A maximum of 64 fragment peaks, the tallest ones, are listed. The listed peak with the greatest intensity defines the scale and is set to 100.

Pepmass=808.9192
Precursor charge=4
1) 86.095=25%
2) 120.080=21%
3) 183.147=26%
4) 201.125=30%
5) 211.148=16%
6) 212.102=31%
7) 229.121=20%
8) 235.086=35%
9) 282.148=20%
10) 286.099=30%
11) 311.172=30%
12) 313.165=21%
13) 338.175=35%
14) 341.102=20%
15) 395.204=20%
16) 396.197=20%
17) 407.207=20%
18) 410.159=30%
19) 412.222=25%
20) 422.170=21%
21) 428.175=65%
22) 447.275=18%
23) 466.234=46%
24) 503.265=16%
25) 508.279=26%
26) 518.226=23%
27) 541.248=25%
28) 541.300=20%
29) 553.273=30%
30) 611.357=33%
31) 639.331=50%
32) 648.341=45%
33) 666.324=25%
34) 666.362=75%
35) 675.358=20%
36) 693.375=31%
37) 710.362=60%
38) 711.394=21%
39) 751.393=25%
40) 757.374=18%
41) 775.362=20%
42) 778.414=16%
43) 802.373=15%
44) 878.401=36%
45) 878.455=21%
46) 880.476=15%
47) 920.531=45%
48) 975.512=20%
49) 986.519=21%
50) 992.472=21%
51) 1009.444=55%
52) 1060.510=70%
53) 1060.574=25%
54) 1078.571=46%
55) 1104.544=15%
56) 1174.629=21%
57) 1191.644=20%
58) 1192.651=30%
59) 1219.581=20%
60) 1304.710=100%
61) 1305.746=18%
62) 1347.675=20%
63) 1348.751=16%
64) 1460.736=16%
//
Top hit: SHIQSLPDLSLLPNVTGGLAPLPSAGDLFSTD
Estimated confidence: probable
Mods: none
Molecular formula: C144H230N36O48
Calculated mass: 3231.6663 Da
Mass error: -5.8 ppm
Share of listed intensity explained: 35%
Backbone bonds with an ion: 9 of 31
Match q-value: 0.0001
Protein's organism: Homo sapiens
Measured neutral mass: 3231.648 Da
Annotated peaks:
mz,ion
1304.710,b12
666.362,b6
428.175,int. PSAGD
1009.444,y10
1078.571,b10
466.234,b4
648.341,b6-H2O
311.172,int. PNV
553.273,b5
86.095,imm(L/I)
412.222,int. PNVT
120.080,imm(F)
878.455,b17-NH3++
1174.629,b11-NH3
1191.644,b11
1219.581,y12
1460.736,y15

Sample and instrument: Sample: Homo sapiens. Tryptic digest of 4 µg cell lysate injected directly onto a 2 m, 100 µm i.d. monolithic silica C18 capillary column; 8 h gradient at 500 nL/min; TripleTOF 5600; triplicate measurements. Protease used: trypsin. The data come from TripleTOF 5600.